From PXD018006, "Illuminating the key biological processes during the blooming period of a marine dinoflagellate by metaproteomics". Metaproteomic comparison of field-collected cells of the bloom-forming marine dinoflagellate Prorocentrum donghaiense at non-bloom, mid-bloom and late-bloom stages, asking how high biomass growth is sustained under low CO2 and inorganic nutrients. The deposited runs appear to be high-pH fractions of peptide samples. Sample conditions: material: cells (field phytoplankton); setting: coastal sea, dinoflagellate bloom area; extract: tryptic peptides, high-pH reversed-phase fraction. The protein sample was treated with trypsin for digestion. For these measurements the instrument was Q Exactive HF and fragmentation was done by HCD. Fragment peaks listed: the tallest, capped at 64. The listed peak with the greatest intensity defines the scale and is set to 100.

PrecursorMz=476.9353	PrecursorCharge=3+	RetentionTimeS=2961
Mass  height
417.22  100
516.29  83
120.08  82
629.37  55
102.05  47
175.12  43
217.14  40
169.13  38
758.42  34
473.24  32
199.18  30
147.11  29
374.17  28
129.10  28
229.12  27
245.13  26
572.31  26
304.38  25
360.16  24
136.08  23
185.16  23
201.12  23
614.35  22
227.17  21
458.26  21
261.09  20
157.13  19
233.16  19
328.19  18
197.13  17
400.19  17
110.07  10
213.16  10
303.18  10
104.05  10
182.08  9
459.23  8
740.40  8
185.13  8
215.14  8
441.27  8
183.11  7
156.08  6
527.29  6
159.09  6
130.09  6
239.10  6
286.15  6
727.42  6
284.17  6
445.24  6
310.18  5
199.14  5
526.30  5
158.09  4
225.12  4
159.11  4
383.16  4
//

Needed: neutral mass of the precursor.
A neutral mass of 1427.784 Da follows from (m/z − 1.00728) × 3.

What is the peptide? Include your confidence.
#1 LMEVVVELVNQR (confidence 99%)

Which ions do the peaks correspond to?
102.05 is immonium E, 104.05 is immonium M, 158.09 is y_1-NH3, 175.12 is y_1, 185.16 is internal LV-CO, 199.14 is internal VV, 201.12 is internal EV-CO, 213.16 is internal LV, 217.14 is a_2, 229.12 is internal EV, 245.13 is b_2, 261.09 is internal ME, 286.15 is y_2-NH3, 303.18 is y_2, 310.18 is internal EVV-H2O, 328.19 is internal EVV, 360.16 is internal MEV, 374.17 is b_3, 400.19 is y_3-NH3, 417.22 is y_3, 459.23 is internal MEVV, 473.24 is b_4, 516.29 is y_4, 572.31 is b_5, 629.37 is y_5, 740.40 is y_6-H2O, 758.42 is y_6

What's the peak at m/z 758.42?
m/z 758.42 corresponds to y_6, i.e. the last 6 residues (ELVNQR), charge 1+.

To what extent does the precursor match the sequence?
The m/z should be 476.9342 in theory, so the error is +2.4 ppm.